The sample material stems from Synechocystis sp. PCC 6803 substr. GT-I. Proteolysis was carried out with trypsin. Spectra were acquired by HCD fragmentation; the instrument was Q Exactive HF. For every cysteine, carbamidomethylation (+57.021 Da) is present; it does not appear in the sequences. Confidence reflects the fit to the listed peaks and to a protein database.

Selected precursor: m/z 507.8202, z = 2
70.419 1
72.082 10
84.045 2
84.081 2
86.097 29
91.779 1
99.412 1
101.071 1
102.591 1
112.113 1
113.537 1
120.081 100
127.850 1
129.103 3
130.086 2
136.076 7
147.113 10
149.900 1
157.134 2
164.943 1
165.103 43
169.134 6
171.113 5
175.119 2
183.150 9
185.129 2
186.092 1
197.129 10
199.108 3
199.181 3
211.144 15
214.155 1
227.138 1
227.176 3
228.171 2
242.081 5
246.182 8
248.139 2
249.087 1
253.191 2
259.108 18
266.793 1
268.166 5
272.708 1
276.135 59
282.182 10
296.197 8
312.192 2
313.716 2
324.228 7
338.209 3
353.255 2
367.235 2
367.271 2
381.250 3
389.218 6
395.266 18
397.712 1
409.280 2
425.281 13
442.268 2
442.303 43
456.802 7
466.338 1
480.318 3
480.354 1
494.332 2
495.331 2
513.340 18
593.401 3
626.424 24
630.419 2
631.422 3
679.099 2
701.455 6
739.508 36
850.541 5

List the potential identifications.
FQILAPVVK
Confidence: 99%

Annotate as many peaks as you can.
mz,ion
147.113,y1 +K
246.182,y2 +V
442.303,y4 +PV
513.340,y5 +A
626.424,y6 +L
313.716,y6++
739.508,y7 +I
276.135,b2 +FQ
389.218,b3 +I
129.103,y1-H2O
130.086,y1-NH3
228.171,y2-H2O
850.541,y8-NH3
259.108,b2-NH3
248.139,a2
157.134,int LA-CO
169.134,int PV-CO
185.129,int LA
197.129,int PV
199.181,int IL-CO
227.176,int IL
268.166,int APV
282.182,int LAP
296.197,int PVV
367.235,int APVV
381.250,int LAPV
395.266,int ILAP
72.082,imm(V)
84.045,imm(Q-NH3)
84.081,imm(K-NH3)
86.097,imm(L/I)
101.071,imm(Q)
120.081,imm(F)

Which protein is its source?
UvrABC system protein A (uvrA, P73412), residues 151 to 159.